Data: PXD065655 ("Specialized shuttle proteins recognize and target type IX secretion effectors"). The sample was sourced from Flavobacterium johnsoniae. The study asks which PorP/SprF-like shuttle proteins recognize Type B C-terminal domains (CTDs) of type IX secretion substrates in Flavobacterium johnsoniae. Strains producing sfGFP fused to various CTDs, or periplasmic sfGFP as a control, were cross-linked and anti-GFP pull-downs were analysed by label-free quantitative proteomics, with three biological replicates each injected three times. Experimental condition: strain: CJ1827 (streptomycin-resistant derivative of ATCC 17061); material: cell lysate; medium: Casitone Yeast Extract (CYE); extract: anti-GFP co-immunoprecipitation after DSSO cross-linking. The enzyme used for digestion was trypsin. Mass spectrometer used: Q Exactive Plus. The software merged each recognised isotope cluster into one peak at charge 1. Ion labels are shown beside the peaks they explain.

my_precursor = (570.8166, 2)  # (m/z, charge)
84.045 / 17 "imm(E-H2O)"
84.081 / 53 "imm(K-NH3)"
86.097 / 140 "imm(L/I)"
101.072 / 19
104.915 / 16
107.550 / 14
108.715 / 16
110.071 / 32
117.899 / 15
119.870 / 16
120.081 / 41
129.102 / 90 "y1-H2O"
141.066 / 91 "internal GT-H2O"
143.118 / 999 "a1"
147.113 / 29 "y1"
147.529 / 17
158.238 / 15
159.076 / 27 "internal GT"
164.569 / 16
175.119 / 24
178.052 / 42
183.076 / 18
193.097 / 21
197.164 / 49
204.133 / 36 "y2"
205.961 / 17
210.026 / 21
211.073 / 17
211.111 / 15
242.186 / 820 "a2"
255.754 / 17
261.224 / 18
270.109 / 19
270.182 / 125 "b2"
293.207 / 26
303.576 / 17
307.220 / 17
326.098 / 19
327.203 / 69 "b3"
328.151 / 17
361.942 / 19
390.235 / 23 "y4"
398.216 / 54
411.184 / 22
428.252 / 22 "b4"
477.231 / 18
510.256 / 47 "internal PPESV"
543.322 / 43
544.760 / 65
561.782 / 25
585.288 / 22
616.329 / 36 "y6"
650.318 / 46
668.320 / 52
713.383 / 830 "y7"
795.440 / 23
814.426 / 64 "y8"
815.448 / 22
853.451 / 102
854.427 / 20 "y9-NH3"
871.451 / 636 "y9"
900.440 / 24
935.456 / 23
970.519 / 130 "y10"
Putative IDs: {"[Carbamidomethyl]-LVGTPPESVGK": "75%"}